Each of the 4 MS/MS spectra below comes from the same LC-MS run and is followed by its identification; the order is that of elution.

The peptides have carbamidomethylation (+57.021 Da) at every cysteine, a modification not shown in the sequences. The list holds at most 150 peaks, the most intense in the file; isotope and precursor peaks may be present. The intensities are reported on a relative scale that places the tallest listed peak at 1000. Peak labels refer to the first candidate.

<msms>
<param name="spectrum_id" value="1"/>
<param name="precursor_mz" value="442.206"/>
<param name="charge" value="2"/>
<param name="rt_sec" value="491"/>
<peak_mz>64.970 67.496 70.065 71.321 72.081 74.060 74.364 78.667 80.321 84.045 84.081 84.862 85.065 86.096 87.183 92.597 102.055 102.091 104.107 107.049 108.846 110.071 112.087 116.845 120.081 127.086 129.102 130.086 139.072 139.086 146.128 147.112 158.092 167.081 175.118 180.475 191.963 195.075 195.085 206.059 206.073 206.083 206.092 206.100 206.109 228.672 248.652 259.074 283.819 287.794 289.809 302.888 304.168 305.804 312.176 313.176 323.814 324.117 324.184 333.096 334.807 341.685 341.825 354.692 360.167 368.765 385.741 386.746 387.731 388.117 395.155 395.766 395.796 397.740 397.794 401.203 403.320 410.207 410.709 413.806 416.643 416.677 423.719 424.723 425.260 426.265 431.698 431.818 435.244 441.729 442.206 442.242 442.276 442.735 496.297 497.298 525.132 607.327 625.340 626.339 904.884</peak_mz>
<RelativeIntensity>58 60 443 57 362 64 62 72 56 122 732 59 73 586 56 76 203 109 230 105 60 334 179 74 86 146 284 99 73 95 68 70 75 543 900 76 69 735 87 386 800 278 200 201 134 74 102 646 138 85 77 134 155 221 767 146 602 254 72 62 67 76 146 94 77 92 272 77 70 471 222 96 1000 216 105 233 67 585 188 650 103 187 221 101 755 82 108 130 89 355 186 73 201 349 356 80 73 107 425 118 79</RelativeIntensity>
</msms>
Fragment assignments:
mz,ion
175.118,y1 +R
312.176,y2 +H
425.260,y3 +L
496.297,y4 +A
248.652,y4^2
625.340,y5 +E
259.074,b2 +[Gln->pyro-Glu]-QM[Oxidation]
388.117,b3 +E
158.092,y1-17
607.327,y5-18
304.168,y5-18^2
195.075,b2-64
324.117,b3-64
395.155,b4-64
84.045,a1
410.207,precursor-64^2
442.206,precursor^2
86.096,imm L/I
102.055,imm E
110.071,imm H
112.087,imm R-17
410.709,precursor-64^2 M+1
426.265,y3 M+1
497.298,y4 M+1
626.339,y5 M+1
Candidates, best first:
#1 [Gln->pyro-Glu]-QM[Oxidation]EALHR - 0.99

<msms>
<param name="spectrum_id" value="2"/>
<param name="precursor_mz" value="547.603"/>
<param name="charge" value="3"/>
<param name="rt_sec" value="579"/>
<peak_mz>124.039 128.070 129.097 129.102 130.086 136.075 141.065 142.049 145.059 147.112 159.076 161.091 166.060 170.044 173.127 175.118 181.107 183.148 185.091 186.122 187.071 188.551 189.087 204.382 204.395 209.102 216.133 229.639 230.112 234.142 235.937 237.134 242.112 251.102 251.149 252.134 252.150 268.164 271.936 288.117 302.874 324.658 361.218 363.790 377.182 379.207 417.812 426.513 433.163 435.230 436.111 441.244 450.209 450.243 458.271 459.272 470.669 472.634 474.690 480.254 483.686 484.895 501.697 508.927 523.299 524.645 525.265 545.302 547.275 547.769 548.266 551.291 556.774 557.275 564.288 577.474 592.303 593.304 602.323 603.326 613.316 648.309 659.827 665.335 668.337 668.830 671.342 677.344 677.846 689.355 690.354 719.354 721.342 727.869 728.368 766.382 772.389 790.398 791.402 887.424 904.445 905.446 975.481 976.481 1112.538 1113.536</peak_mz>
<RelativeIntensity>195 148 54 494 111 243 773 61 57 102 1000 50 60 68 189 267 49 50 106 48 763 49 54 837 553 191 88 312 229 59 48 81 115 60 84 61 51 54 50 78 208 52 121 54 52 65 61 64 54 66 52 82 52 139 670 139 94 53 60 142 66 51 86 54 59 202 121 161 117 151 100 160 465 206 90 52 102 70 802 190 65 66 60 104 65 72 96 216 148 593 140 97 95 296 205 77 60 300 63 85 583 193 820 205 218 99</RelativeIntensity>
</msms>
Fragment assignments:
mz,ion
175.118,y1 +R
361.218,y3 +SV
458.271,y4 +P
229.639,y4^2
545.302,y5 +S
602.323,y6 +G
689.355,y7 +S
790.398,y8 +T
904.445,y9 +N
975.481,y10 +A
1112.538,y11 +H
556.774,y11^2
613.316,y12^2 +L
677.344,y14^2 +GA
727.869,y15^2 +T
187.071,b2 +GE
288.117,b3 +T
441.244,y4-17
671.342,y7-18
772.389,y8-18
887.424,y9-17
668.337,y14-18^2
668.830,y14-17^2
648.309,b7-18
324.658,b7-18^2
159.076,a2
145.059,internal SG
161.091,internal TS-28
181.107,internal HA-28
185.091,internal SP
189.087,internal TS
209.102,internal HA
230.112,internal TGA
242.112,internal GSP
251.149,internal LH
379.207,internal GALH
459.272,y4 M+1
557.275,y11^2 M+1
603.326,y6 M+1
677.846,y14^2 M+1
690.354,y7 M+1
728.368,y15^2 M+1
791.402,y8 M+1
905.446,y9 M+1
976.481,y10 M+1
1113.536,y11 M+1
Candidates, best first:
#1 GETGALHANTSGSPSVR - 0.99

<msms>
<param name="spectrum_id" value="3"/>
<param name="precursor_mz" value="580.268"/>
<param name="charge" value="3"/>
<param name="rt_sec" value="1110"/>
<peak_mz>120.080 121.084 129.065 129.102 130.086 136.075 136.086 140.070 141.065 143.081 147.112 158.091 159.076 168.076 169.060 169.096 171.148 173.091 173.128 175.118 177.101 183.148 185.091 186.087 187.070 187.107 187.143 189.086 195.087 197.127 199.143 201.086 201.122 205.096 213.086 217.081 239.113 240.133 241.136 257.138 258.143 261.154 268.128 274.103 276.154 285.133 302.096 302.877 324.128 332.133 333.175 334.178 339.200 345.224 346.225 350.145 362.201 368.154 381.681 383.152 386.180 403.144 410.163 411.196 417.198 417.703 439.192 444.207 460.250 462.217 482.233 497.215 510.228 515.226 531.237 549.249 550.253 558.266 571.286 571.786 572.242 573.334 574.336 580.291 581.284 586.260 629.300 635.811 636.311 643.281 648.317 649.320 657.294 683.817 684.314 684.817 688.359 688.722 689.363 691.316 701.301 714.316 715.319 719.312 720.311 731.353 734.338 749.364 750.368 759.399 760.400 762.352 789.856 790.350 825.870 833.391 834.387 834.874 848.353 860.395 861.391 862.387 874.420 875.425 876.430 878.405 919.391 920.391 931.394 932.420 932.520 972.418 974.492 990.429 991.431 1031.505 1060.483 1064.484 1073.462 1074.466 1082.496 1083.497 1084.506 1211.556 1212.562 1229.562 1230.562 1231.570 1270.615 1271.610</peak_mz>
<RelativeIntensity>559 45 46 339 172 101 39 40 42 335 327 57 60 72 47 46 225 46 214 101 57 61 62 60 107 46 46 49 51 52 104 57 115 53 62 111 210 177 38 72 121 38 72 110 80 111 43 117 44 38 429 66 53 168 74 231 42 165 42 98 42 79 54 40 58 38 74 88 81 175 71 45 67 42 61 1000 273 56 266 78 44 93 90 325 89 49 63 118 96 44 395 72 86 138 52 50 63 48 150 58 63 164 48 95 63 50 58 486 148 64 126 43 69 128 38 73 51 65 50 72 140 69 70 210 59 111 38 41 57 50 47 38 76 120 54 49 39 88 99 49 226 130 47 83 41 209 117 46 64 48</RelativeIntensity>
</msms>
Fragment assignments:
mz,ion
147.112,y1 +K
276.154,y2 +E
333.175,y3 +G
462.217,y4 +E
549.249,y5 +S
648.317,y6 +V
749.364,y7 +T
878.405,y8 +E
1082.496,y10 +GF
1229.562,y11 +F
683.817,y12^2 +H
734.338,y13^2 +T
143.081,b2 +AA
510.228,b5 +ETH
657.294,b6 +F
714.316,b7 +G
861.391,b8 +F
990.429,b9 +E
129.102,y1-18
130.086,y1-17
258.143,y2-18
444.207,y4-18
531.237,y5-18
731.353,y7-18
860.395,y8-18
1064.484,y10-18
1211.556,y11-18
789.856,y14-18^2
790.350,y14-17^2
825.870,y15-17^2
972.418,b9-18
1073.462,b10-18
482.233,a5
629.300,a6
833.391,a8
159.076,internal EG-28
169.060,internal EG-18
169.096,internal VS-18
173.091,internal AE-28
173.128,internal TV-28
177.101,internal FG-28
187.070,internal EG
187.107,internal VS
189.086,internal SE-28
201.086,internal AE
201.122,internal TV
205.096,internal FG
217.081,internal SE
239.113,internal TH
257.138,internal HF-28
274.103,internal SEG
285.133,internal HF
350.145,internal ETH-18
368.154,internal ETH
386.180,internal THF
403.144,internal SEGE
417.198,internal ETVS
439.192,internal AETH
515.226,internal ETHF
120.080,imm F
121.084,imm F M+1
334.178,y3 M+1
550.253,y5 M+1
649.320,y6 M+1
684.314,y12^2 M+1
684.817,y12^2 M+2
715.319,b7 M+1
750.368,y7 M+1
834.387,a8 M+1
862.387,b8 M+1
991.431,b9 M+1
1074.466,b10-18 M+1
1083.497,y10 M+1
1084.506,y10 M+2
1212.562,y11-18 M+1
1230.562,y11 M+1
1231.570,y11 M+2
Candidates, best first:
#1 AAETHFGFETVSEGEK - 0.99

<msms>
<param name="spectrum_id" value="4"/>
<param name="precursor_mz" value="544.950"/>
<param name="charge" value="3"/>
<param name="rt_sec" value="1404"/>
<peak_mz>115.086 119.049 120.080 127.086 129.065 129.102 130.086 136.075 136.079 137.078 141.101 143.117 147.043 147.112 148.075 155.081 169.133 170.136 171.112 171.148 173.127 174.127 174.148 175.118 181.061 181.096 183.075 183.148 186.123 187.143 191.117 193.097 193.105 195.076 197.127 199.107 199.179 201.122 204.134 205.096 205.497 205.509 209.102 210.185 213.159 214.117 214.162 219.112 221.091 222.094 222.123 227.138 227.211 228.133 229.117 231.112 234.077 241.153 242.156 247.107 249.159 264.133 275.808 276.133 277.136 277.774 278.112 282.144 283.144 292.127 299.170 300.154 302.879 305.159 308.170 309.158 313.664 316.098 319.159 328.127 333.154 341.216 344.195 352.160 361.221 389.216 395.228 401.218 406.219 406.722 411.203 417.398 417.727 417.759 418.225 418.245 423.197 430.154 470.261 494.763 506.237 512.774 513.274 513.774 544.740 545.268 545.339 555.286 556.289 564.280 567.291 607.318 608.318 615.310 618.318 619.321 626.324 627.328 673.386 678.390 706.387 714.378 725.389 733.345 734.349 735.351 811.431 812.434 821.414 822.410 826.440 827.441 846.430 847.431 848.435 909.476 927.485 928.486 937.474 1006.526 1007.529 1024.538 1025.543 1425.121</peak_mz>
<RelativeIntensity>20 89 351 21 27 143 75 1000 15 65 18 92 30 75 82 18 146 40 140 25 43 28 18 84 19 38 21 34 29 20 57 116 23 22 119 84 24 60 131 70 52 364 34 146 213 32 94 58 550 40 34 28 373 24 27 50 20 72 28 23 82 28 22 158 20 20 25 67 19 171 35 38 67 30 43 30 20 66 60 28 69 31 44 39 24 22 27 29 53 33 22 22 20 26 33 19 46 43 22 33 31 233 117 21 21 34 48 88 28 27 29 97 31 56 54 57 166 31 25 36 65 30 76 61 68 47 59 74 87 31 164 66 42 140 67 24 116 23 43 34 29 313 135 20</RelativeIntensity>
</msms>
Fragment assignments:
mz,ion
147.112,y1 +K
204.134,y2 +G
319.159,y3 +D
418.225,y4 +V
555.286,y5 +H
626.324,y6 +A
313.664,y6^2
725.389,y7 +V
826.440,y8 +T
927.485,y9 +T
1024.538,y10 +P
512.774,y10^2
221.091,b2 +YG
292.127,b3 +A
129.102,y1-18
130.086,y1-17
186.123,y2-18
909.476,y9-18
1006.526,y10-18
193.097,a2
264.133,a3
129.065,internal GA
143.117,internal GL-28
171.112,internal GL
173.127,internal TV-28
181.096,internal PT-18
191.117,internal AF-28
199.107,internal PT
201.122,internal TV
205.096,internal FG
209.102,internal AH
219.112,internal AF
276.133,internal GAF
282.144,internal PTT-18
300.154,internal PTT
308.170,internal VAH
333.154,internal GAFG
352.160,internal HVD
389.216,internal AFGL
423.197,internal AHVD
470.261,internal PTTVA
607.318,internal PTTVAH
120.080,imm F
136.075,imm Y
137.078,imm Y M+1
222.094,b2 M+1
277.136,internal GAF M+1
283.144,internal PTT-18 M+1
513.274,y10^2 M+1
513.774,y10^2 M+2
556.289,y5 M+1
608.318,internal PTTVAH M+1
627.328,y6 M+1
827.441,y8 M+1
928.486,y9 M+1
1007.529,y10-18 M+1
1025.543,y10 M+1
Candidates, best first:
#1 YGAFGLPTTVAHVDGK - 0.99

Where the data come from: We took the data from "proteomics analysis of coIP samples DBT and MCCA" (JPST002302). Sample species: Mus musculus. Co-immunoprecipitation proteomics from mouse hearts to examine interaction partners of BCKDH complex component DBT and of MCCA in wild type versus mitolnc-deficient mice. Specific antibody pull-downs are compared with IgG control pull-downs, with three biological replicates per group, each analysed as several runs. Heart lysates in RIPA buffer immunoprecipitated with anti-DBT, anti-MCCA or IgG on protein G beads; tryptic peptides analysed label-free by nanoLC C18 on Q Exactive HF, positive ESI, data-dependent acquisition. Experimental condition: genotype: wild type; treatment: anti-DBT antibody pull-down. Protein cleavage by trypsin. The technique used to fragment the peptides was HCD.